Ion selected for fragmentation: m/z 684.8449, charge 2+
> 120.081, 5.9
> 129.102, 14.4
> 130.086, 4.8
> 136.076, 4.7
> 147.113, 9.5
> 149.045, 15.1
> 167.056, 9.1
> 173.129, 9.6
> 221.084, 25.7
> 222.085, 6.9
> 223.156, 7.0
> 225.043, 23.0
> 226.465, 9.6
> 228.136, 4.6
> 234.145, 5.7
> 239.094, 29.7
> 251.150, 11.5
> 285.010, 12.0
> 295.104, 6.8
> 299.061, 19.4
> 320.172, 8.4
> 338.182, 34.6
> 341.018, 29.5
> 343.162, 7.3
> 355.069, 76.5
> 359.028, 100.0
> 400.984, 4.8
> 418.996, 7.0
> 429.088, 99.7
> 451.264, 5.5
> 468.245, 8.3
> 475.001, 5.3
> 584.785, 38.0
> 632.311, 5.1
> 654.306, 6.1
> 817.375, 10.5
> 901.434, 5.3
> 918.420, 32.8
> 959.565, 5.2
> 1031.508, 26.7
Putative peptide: SLHLTYGEFSSK
Match probability: 0.99
Close rivals: none in contention
Elemental formula: C62H93N15O20 | Monoisotopic mass: 1367.6721 Da | Error: +2.3 ppm | Explained intensity: 31% | Bonds covered: 8 of 11 | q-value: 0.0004 | Neutral mass: 1367.675 Da
Ions assigned: 120.081: imm(F) | 129.102: y_1-H2O | 130.086: y_1-NH3 | 136.076: imm(Y) | 147.113: y_1 | 173.129: a_2 | 234.145: y_2 | 320.172: b_3-H2O | 338.182: b_3 | 451.264: b_4 | 468.245: y_4 | 584.785: y_10^2 | 632.311: y_11-H2O^2 | 654.306: y_6 | 817.375: y_7 | 901.434: b_8 | 918.420: y_8 | 1031.508: y_9

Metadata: Conditions of this sample: organism: Mycobacterium smegmatis; material: cell lysate immunoprecipitate; treatment: anti-FLAG pull-down; time: 12 h growth. Enzymatic digestion was performed using trypsin. MS instrument: orbitrap | fragmentation: HCD.